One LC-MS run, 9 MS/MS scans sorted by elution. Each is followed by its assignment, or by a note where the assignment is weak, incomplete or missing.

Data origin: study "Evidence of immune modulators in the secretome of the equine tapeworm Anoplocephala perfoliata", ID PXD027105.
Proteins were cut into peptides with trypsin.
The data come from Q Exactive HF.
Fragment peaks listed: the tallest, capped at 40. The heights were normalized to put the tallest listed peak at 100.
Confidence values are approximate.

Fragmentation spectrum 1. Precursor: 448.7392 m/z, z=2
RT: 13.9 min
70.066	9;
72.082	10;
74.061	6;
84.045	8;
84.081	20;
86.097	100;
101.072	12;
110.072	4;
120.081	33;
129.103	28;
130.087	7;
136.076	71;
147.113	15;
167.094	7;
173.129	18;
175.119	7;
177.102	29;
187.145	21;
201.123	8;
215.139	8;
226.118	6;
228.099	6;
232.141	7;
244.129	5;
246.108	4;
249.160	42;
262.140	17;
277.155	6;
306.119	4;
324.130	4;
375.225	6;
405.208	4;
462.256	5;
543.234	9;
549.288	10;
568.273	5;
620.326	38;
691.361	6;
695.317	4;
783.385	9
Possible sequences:
  LYASSLDK: 0.99
Ions assigned: 84.08 is imm. K-NH3 | 86.10 is imm. L/I | 129.10 is y1-H2O | 130.09 is y1-NH3 | 136.08 is imm. Y | 147.11 is y1 | 173.13 is internal SL-CO | 201.12 is internal SL | 228.10 is internal ASS-H2O | 244.13 is y2-H2O | 246.11 is internal ASS | 249.16 is a2 | 262.14 is y2 | 277.16 is b2 | 375.23 is y3 | 462.26 is y4 | 549.29 is y5 | 620.33 is y6 | 783.39 is y7

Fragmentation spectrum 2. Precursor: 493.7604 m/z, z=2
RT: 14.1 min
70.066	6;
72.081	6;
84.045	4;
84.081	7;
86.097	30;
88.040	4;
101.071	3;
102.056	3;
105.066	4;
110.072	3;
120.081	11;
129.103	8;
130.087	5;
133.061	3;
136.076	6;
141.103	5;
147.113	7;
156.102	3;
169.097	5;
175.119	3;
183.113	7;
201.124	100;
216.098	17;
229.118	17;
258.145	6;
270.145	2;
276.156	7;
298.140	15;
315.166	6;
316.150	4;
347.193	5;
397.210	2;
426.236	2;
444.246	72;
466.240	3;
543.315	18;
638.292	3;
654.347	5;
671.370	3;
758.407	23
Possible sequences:
  DLSQVPAEK: 0.99
Ions assigned: 70.07 is imm. P | 72.08 is imm. V | 84.05 is imm. E-H2O | 84.08 is imm. K-NH3 | 86.10 is imm. L/I | 88.04 is a1 | 101.07 is imm. Q | 102.06 is imm. E | 129.10 is y1-H2O | 130.09 is y1-NH3 | 141.10 is internal PA-CO | 147.11 is y1 | 169.10 is internal PA | 201.12 is a2 | 216.10 is internal SQ | 229.12 is b2 | 258.15 is y2-H2O | 276.16 is y2 | 298.14 is b3-H2O | 315.17 is internal SQV | 316.15 is b3 | 347.19 is y3 | 397.21 is internal VPAE | 426.24 is y4-H2O | 444.25 is y4 | 543.32 is y5 | 654.35 is y6-NH3 | 671.37 is y6 | 758.41 is y7

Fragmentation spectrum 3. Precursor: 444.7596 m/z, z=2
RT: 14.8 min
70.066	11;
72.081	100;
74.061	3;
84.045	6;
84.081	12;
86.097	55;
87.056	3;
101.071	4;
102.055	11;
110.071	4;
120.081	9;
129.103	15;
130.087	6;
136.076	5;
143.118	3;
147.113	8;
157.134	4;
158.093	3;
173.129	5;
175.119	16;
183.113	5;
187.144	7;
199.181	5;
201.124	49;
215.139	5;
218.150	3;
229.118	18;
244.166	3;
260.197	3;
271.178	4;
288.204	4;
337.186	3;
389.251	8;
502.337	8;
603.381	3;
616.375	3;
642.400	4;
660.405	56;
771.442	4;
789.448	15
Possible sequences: none found

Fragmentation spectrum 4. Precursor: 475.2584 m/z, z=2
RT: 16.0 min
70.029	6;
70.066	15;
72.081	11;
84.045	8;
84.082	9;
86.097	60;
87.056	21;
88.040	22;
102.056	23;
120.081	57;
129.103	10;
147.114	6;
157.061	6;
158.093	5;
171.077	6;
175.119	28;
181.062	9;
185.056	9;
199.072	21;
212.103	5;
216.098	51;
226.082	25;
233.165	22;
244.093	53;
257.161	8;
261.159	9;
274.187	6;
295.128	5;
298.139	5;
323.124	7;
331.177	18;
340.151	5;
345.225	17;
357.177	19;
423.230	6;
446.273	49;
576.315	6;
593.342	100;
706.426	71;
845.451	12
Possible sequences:
  NELFTAVR: 0.95
Ions assigned: 72.08 is imm. V | 84.05 is imm. E-H2O | 86.10 is imm. L/I | 87.06 is a1 | 102.06 is imm. E | 120.08 is imm. F | 158.09 is y1-NH3 | 175.12 is y1 | 216.10 is a2 | 226.08 is b2-H2O | 233.17 is internal LF-CO | 244.09 is b2 | 257.16 is y2-NH3 | 261.16 is internal LF | 274.19 is y2 | 340.15 is b3-NH3 | 345.23 is y3 | 357.18 is b3 | 446.27 is y4 | 576.32 is y5-NH3 | 593.34 is y5 | 706.43 is y6

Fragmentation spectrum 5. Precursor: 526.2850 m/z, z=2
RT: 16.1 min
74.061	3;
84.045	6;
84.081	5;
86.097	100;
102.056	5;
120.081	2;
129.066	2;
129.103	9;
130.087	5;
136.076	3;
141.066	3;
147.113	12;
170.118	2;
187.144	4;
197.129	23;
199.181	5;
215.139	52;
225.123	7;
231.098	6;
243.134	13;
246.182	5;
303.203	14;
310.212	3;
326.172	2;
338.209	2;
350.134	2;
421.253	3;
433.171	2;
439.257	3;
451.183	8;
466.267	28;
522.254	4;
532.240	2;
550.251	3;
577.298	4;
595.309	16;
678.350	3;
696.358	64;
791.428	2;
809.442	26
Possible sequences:
  ELITEYGVK: 0.99
Ions assigned: 74.06 is imm. T | 84.05 is imm. E-H2O | 84.08 is imm. K-NH3 | 86.10 is imm. L/I | 102.06 is a1 | 129.10 is y1-H2O | 130.09 is y1-NH3 | 136.08 is imm. Y | 147.11 is y1 | 215.14 is a2 | 225.12 is b2-H2O | 231.10 is internal TE | 243.13 is b2 | 246.18 is y2 | 303.20 is y3 | 338.21 is b3-H2O | 350.13 is internal EYG | 439.26 is b4-H2O | 451.18 is internal TEYG | 466.27 is y4 | 577.30 is y5-H2O | 595.31 is y5 | 678.35 is y6-H2O | 696.36 is y6 | 791.43 is y7-H2O | 809.44 is y7

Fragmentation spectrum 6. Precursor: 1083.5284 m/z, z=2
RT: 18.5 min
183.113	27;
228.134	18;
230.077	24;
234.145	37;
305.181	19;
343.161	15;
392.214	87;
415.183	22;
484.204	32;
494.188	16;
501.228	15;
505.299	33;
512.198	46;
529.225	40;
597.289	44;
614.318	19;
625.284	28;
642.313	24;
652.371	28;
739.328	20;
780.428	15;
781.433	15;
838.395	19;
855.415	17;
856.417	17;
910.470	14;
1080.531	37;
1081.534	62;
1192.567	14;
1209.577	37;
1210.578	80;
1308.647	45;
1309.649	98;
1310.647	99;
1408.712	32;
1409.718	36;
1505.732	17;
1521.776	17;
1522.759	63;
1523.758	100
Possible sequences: no peptide assigned

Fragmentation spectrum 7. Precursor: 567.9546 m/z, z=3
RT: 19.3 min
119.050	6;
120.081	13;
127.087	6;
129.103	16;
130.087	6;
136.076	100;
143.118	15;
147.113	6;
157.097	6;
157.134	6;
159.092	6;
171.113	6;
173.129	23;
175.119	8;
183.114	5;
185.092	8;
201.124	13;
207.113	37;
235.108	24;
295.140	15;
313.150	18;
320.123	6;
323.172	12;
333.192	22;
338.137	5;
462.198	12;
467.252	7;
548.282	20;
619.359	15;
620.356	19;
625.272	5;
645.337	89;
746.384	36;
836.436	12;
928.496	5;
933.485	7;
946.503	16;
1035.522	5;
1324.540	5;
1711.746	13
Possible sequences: not identified

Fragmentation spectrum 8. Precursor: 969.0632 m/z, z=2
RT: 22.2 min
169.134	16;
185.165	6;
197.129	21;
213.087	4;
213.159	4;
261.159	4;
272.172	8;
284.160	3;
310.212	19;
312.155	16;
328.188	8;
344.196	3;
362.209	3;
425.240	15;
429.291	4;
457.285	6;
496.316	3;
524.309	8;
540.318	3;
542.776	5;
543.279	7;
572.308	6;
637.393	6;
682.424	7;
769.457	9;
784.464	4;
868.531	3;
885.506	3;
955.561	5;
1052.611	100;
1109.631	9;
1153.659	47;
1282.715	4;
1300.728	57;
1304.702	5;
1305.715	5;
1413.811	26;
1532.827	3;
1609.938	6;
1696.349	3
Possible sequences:
  KM[+15.9949]AVKPLRPRMPSRPR as its M+1 isotope: 0.30
  IVAQGAPKEIVTAELIER: 0.05
  none of these: 0.65
Another sequence also explains some of the peaks.
Ions assigned for the leading candidate: 272.17 is y2 | 784.46 is b7

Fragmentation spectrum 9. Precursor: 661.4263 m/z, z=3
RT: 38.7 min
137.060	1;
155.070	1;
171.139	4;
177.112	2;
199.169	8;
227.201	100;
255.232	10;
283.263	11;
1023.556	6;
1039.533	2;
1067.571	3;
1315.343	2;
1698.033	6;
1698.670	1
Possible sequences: none found